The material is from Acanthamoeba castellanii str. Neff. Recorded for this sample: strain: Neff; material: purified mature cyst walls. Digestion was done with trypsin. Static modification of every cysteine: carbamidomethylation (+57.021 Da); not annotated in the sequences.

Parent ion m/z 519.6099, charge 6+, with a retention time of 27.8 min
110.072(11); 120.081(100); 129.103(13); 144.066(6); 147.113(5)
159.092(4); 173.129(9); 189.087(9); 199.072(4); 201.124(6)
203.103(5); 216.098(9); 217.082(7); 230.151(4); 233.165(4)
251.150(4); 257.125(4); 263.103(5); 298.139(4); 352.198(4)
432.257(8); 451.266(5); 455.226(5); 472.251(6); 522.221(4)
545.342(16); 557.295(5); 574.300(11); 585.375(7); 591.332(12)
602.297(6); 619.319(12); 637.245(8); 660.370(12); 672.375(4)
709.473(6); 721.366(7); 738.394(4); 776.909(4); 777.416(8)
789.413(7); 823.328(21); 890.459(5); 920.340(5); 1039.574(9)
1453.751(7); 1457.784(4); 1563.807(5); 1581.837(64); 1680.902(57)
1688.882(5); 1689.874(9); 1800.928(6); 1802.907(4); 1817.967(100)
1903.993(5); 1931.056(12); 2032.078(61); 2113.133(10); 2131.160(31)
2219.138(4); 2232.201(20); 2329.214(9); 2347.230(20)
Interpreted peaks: 147.11 is y1+ +K | 432.26 is y3+ +ER | 545.34 is y4+ +I | 660.37 is y5+ +D | 789.41 is y6+ +E | 890.46 is y7+ +T | 1581.84 is y14+ | 1680.90 is y15+ +V | 1817.97 is y16+ +H | 1931.06 is y17+ +L | 2032.08 is y18+ +T | 2131.16 is y19+ +V | 2232.20 is y20+ +T | 2347.23 is y21+ +D | 230.15 is b2+ +TK | 472.25 is b4+ +QN | 619.32 is b5+ +F | 129.10 is y1-H2O+ | 1563.81 is y14-H2O+ | 1800.93 is y16-NH3+ | 2113.13 is y19-H2O+ | 2329.21 is y21-H2O+ | 455.23 is b4-NH3+ | 602.30 is b5-NH3+ | 173.13 is int TV-CO | 189.09 is int DT-CO | 199.07 is int DT-H2O | 201.12 is int TV | 217.08 is int DT | 251.15 is int LH | 263.10 is int FD | 352.20 is int TLH | 451.27 is int VTLH | 110.07 is imm. H | 120.08 is imm. F
Match: TKQNFFDTVTLHVGNRPGPLTEDIERK
Est. probability: 99%
Modified residues: none
Chemical formula: C137H218N40O43
Precursor error: +1.8 ppm
Share of listed intensity explained: 78%
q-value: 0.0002
From protein: DUF2267 domain-containing protein (ACA1_289850, L8HJ38)
Protein's organism: Acanthamoeba castellanii
Measured neutral mass: 3111.616 Da